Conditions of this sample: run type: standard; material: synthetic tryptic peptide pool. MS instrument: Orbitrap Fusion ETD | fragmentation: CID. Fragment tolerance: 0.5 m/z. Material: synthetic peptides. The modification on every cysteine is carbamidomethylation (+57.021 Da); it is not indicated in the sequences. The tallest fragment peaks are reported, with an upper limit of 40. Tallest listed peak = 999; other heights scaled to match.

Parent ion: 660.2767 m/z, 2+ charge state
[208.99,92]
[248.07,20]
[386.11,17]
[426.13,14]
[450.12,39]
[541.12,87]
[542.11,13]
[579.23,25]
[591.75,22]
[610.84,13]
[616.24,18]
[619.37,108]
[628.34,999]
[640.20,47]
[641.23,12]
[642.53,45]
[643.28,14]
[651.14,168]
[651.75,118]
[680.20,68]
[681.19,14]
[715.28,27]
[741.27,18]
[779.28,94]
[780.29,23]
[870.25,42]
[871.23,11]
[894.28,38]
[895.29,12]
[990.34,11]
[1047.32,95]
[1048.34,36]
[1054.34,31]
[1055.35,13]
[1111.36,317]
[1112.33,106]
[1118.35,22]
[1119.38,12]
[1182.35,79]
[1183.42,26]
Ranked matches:
  HAGCDVTEM[+15.9949]QR - near certain, 99%
Formula: C50H82N18O20S2 | Monoisotopic mass: 1318.5394 Da | Precursor mass error: -0.4 ppm | Intensity explained: 48%
Fragment assignments: 208.99: b2 | 248.07: b3-H2O | 450.12: y3 | 541.12: b5 | 542.11: b5 iso1 | 579.23: y4 | 591.75: y10²⁺ | 640.20: b6 | 641.23: b6 iso1 | 651.14: prec-H2O²⁺ | 680.20: y5 | 681.19: y5 iso1 | 741.27: b7 | 779.28: y6 | 780.29: y6 iso1 | 870.25: b8 | 871.23: b8 iso1 | 894.28: y7 | 895.29: y7 iso1 | 1054.34: y8 | 1055.35: y8 iso1 | 1111.36: y9 | 1112.33: y9 iso1 | 1182.35: y10 | 1183.42: y10 iso1